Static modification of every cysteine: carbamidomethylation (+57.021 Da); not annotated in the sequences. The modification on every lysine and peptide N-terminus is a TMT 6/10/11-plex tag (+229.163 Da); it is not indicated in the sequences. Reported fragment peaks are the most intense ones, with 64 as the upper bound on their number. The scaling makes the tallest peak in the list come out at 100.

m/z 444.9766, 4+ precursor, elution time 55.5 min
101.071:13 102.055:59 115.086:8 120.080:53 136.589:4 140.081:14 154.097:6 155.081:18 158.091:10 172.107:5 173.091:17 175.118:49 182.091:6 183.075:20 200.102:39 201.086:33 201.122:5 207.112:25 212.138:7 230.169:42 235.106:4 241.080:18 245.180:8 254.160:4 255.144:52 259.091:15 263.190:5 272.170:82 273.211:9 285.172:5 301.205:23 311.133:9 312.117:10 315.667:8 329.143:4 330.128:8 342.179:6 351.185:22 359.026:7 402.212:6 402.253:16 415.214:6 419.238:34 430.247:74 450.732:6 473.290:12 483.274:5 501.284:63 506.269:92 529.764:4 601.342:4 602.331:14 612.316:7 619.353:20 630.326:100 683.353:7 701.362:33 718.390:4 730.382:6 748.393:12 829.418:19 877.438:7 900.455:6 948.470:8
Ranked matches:
1. AEAEAQAEELSFPR - firm
PTMs: only the fixed ones
Molecular formula: C74[13C]4H122N19[15N]O27
Monoisotopic mass: 1775.8893 Da
Precursor error: -6.7 ppm
Share of listed intensity explained: 90%
Backbone bonds with an ion: 13 of 13
Precursor neutral mass: 1775.877 Da
Order not shown by the fragments: none
Labelled peaks:
101.071,imm Q
102.055,imm E
120.080,imm F
136.589,y2^2
158.091,y1-17
172.107,internal AQ-28
173.091,internal EA-28
175.118,y1
183.075,internal EA-18
200.102,internal AQ
201.086,internal EA
201.122,internal LS
207.112,internal SF-28
230.169,tag ion
235.106,internal SF
241.080,internal EE-18
254.160,y2-18
255.144,y2-17
259.091,internal EE
272.170,y2
273.211,a1
301.205,b1
311.133,internal EAQ-18
312.117,internal EAE-18
329.143,internal EAQ
330.128,internal EAE
402.212,y3-17
402.253,a2
419.238,y3
430.247,b2
473.290,a3
483.274,b3-18
501.284,b3
506.269,y4
529.764,y9-18^2
601.342,y5-18
602.331,y5-17
612.316,b4-18
619.353,y5
630.326,b4
683.353,b5-18
701.362,b5
730.382,y6-18
748.393,y6
829.418,b6
877.438,y7
900.455,b7
948.470,y8

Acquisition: The sample was obtained from Mus musculus. Experimental condition: material: CD4+ T cell blasts; extract: streptavidin affinity purification; mixed: p110δ-AviTag vs control pull-down, unstimulated vs TCR-stimulated. The proteins were cleaved with trypsin. Fragmentation by HCD; spectra measured on Q Exactive Plus.